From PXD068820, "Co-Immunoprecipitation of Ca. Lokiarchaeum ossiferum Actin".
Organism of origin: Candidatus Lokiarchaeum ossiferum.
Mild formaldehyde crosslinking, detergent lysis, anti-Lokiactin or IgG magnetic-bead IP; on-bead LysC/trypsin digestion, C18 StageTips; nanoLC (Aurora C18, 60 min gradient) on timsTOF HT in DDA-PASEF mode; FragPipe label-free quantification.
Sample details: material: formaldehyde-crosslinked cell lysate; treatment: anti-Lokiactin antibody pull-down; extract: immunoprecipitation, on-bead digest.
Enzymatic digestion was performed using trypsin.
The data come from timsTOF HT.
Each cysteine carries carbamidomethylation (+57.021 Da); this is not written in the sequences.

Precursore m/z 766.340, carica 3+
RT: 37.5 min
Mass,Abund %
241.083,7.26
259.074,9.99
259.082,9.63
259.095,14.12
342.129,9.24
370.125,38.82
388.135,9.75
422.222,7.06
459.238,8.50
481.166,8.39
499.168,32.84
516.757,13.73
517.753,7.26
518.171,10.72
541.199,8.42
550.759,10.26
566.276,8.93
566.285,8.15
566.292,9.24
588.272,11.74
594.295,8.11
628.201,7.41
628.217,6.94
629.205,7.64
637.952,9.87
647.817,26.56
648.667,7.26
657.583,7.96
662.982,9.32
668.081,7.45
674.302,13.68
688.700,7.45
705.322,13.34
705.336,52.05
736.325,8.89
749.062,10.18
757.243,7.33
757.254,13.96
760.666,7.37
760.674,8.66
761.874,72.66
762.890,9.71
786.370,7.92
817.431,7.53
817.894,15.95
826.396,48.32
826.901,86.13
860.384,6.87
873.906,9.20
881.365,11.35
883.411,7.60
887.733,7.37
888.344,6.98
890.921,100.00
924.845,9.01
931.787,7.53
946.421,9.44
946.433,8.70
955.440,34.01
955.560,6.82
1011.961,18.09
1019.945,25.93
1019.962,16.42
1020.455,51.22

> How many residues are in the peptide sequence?
The peptide is 19 residues long.

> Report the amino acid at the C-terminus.
It is lysine (K).

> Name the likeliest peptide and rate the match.
  EEEEEELDYVDEREEGLGK (99%)

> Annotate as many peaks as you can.
m/z 241.083: b2-H2O
m/z 259.095: b2
m/z 370.125: b3-H2O
m/z 388.135: b3
m/z 459.238: y8 2+
m/z 499.168: b4-H2O
m/z 516.757: y9 2+
m/z 566.285: y10 2+
m/z 628.217: b5-H2O
m/z 647.817: y11 2+
m/z 705.336: y12 2+
m/z 757.254: b6-H2O
m/z 760.666: prec-NH3 3+
m/z 761.874: y13 2+
m/z 817.894: y14-NH3 2+
m/z 826.396: y14 2+
m/z 826.901: y14 2+ 13C
m/z 888.344: b7
m/z 890.921: y15 2+
m/z 946.433: y16-H2O 2+
m/z 955.440: y16 2+
m/z 1019.962: y17 2+

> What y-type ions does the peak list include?
y8, y9, y10, y11, y12, y13, y14, y15, y16 and y17.

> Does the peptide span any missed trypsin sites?
After R13; 1 in total.

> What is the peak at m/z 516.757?
For m/z 516.757, the assignment is y9 2+: the last 9 residues (DEREEGLGK), charge 2+.